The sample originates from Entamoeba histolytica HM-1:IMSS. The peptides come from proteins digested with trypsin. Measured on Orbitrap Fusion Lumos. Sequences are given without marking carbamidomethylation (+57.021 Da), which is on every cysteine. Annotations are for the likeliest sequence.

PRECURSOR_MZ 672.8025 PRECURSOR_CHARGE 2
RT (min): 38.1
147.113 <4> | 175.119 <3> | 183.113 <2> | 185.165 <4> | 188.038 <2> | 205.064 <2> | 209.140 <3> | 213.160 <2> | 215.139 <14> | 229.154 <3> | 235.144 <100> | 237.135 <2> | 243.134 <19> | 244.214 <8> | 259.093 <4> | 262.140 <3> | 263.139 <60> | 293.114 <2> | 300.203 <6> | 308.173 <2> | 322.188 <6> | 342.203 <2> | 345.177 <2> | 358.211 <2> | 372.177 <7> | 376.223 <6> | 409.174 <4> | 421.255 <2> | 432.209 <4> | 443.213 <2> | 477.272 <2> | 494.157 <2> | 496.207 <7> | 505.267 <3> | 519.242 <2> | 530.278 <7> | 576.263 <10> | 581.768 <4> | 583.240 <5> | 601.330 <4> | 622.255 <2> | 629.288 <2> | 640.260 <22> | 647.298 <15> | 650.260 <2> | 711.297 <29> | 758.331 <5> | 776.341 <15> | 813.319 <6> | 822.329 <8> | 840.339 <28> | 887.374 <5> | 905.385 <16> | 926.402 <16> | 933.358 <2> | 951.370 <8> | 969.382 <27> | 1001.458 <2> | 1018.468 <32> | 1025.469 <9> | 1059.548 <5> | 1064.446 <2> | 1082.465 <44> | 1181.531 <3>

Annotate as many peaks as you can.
{"y1": 147.113, "y2": 262.140, "y3": 409.174, "y4": 496.207, "y5": 583.240, "y6": 640.260, "y7": 711.297, "y8": 840.339, "y9": 969.382, "y10": 1082.465, "y11": 1181.531, "b2": 263.139, "b3": 376.223, "b4": 505.267, "y3-64": 345.177, "y4-64": 432.209, "y5-64": 519.242, "y6-64": 576.263, "y6-18": 622.255, "y7-64": 647.298, "y8-64": 776.341, "y8-18": 822.329, "y9-64": 905.385, "y9-18": 951.370, "y10-64": 1018.468, "y10-18": 1064.446, "b3-18": 358.211, "a2": 235.144, "a4": 477.272, "internal-VL-28": 185.165, "internal-VL": 213.160, "internal-LE-28": 215.139, "internal-LE": 243.134, "internal-EE": 259.093, "internal-VLE": 342.203, "internal-LEE": 372.177, "internal-LEEA": 443.213}

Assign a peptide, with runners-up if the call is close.
#1 YVLEEAGSSM[Oxidation]DK (confidence 0.99)

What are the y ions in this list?
y1, y2, y3, y4, y5, y6, y7, y8, y9, y10 and y11.